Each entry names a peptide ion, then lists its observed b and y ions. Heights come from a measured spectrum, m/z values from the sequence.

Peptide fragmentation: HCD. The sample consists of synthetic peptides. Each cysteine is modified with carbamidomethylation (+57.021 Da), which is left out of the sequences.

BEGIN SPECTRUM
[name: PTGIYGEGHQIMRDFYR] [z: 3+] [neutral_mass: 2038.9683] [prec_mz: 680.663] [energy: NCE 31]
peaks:
  175.119: 132 y1
  199.108: 294 b2
  256.129: 368 b3
  369.213: 235 b4
  485.251: 221 y3
  532.277: 44 b5
  564.785: 29 y8(2+)
  600.278: 29 y4
  633.314: 44 y9(2+)
  661.825: 206 y10(2+)
  718.341: 29 b7
  726.346: 74 y11(2+)
  754.857: 544 y12(2+)
  836.388: 1000 y13(2+)
  892.930: 103 y14(2+)
  921.441: 809 y15(2+)
  971.965: 559 y16(2+)
END SPECTRUM

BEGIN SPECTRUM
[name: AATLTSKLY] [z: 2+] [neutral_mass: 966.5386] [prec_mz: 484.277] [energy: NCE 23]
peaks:
  143.081: 210 b2
  182.081: 390 y1
  244.129: 330 b3
  295.165: 80 y2
  337.198: 10 b7(2+)
  357.213: 80 b4
  362.716: 30 y6(2+)
  393.740: 10 b8(2+)
  413.239: 330 y7(2+)
  423.260: 60 y3
  448.758: 30 y8(2+)
  458.261: 70 b5
  510.292: 250 y4
  545.293: 20 b6
  611.340: 1000 y5
  673.388: 90 b7
  724.424: 320 y6
  786.472: 290 b8
  825.472: 340 y7
  896.509: 40 y8
END SPECTRUM

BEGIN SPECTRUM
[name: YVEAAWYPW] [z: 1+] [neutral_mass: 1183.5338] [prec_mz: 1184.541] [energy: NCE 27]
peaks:
  263.139: 120 b2
  302.150: 1000 y2
  392.182: 150 b3
  463.219: 270 b4
  465.213: 580 y3
  534.256: 630 b5
  720.335: 920 b6
  883.398: 800 b7
END SPECTRUM